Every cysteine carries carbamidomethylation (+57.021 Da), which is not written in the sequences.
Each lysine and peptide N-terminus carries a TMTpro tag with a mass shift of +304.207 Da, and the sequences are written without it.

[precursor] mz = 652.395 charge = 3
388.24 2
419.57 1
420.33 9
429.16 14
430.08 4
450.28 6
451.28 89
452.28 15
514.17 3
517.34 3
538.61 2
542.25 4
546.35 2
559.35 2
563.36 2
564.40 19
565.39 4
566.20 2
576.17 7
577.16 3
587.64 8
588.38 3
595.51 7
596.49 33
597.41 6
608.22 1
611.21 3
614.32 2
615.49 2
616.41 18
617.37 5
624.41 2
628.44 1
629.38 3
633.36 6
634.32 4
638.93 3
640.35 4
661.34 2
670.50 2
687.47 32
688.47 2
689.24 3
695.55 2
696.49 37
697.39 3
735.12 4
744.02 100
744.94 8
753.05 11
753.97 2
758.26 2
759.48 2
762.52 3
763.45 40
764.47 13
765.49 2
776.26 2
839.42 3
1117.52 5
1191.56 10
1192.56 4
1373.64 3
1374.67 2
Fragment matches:
m/z 451.28: y1 +K
m/z 564.40: y2 +L
m/z 764.47: y4 +IS
m/z 670.50: y9^2
m/z 517.34: b2 +LV
m/z 616.41: b3 +V
m/z 763.45: b4 +F
m/z 1191.56: b8
m/z 596.49: b8^2
m/z 696.49: b10^2 +IS
m/z 753.05: b11^2 +L
m/z 633.36: y3-H2O
m/z 661.34: y9-H2O^2
m/z 687.47: b10-H2O^2
m/z 744.02: b11-H2O^2
m/z 452.28: y1+i
m/z 565.39: y2+i
m/z 617.37: b3+i
m/z 765.49: y4+i
Putative peptide: LVVFPTDDISLK (near certain, 99%)
Modifications: only the fixed ones; Elemental formula: C79[13C]14H153N15[15N]4O25; Theoretical neutral mass: 1954.1636 Da; Explained intensity: 73%; Backbone bonds with an ion: 6 of 11; From protein: Neural cell adhesion molecule L1 (L1CAM, P32004); Location: 45-56; Organism: Homo sapiens; Measured neutral mass: 1954.163 Da; Order taken from the database: L1-V2, P5-D8, I9-S10

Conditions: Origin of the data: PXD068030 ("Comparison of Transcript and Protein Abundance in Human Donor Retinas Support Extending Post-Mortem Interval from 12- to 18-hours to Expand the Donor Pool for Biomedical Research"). The sample is from Homo sapiens. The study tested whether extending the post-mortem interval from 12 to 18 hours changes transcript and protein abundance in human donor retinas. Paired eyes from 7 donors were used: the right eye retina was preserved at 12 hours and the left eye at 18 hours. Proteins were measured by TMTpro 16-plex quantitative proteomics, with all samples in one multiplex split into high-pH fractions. Sample details: material: retina (macular punch inferior to fovea); mixed in multiplex: post-mortem interval 12 h and 18 h, 7 donors; fraction: high pH fraction 31% acetonitrile. Enzyme: trypsin. MS/MS on Orbitrap Eclipse, fragmentation by CID. Fragment m/z values are accurate only to about 0.5.